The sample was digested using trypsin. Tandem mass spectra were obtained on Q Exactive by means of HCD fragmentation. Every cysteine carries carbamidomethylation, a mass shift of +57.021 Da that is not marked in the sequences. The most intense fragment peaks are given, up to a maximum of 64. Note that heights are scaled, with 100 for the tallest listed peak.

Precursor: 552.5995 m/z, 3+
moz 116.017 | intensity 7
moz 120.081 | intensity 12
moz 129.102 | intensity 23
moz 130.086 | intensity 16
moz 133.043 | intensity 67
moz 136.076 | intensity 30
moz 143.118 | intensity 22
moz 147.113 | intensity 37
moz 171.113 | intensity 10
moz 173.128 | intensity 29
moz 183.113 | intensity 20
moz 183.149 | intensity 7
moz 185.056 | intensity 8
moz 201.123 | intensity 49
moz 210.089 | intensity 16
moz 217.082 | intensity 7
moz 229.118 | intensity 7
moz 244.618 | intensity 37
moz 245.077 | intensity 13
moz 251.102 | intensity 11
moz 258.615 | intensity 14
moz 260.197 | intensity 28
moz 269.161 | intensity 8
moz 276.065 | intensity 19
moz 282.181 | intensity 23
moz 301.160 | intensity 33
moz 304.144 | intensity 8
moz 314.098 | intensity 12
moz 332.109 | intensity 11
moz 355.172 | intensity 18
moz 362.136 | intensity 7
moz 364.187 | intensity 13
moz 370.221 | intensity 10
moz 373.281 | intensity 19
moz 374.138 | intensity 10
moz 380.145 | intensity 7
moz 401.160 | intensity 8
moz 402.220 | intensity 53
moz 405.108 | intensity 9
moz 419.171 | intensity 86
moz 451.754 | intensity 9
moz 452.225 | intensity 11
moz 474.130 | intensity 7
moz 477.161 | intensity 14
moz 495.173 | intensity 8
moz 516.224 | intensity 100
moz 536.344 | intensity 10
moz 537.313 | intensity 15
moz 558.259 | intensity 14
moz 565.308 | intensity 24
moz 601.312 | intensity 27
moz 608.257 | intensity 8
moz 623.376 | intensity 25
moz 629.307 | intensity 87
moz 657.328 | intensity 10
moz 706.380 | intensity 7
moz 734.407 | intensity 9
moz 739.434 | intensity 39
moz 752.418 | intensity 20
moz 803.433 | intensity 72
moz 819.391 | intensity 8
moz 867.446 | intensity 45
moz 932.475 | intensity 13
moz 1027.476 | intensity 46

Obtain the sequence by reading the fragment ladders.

Converting the precursor at m/z 552.5995 (3+) to neutral mass gives 1654.777 Da.

Reading from the C-terminal end, the y series starts at water plus a proton (19.018):
y1 147.113: +128.095 = K
y2 260.197: +113.084 = L/I
y3 373.281: +113.084 = L/I
y4 536.344: +163.063 = Y
y5 623.376: +87.032 = S
y6 752.418: +129.042 = E
y7 867.446: +115.028 = D
y8 1027.476: +160.030 = C(+57.02)
MH+ minus the last y ion: 628.31 = unidentified residues

In the b series, reading runs from the N-terminus and begins at a proton (1.007):
b2 304.144: +303.137 = a gap that fits M(+15.99) + R (order open)
b3 419.171: +115.027 = D
b4 516.224: +97.053 = P
b5 629.307: +113.083 = L/I

What the steps support is <gap 303.137>DPLCDESYLLK; they leave the rest open. I and L are not distinguished.

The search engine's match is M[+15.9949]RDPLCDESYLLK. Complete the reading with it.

303.137 = M[+15.9949]R (calculated 303.137)
The peptide's calculated mass is 1654.769 Da.

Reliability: 0.99
Assigned peaks:
147.113 → y1
260.197 → y2
373.281 → y3
536.344 → y4
623.376 → y5
752.418 → y6
867.446 → y7
1027.476 → y8
304.144 → b2
419.171 → b3
210.089 → b3++
516.224 → b4
258.615 → b4++
629.307 → b5
129.102 → y1-H2O
130.086 → y1-NH3
734.407 → y6-H2O
355.172 → b3-CH4SO
401.160 → b3-H2O
452.225 → b4-CH4SO
565.308 → b5-CH4SO
601.312 → a5
217.082 → internal-ES
245.077 → internal-DE
251.102 → internal-SY
276.065 → internal-CD
314.098 → internal-DES-H2O
332.109 → internal-DES
362.136 → internal-ESY-H2O
364.187 → internal-SYL
380.145 → internal-ESY
405.108 → internal-CDE
495.173 → internal-DESY
133.043 → imm C(cam)
136.076 → imm Y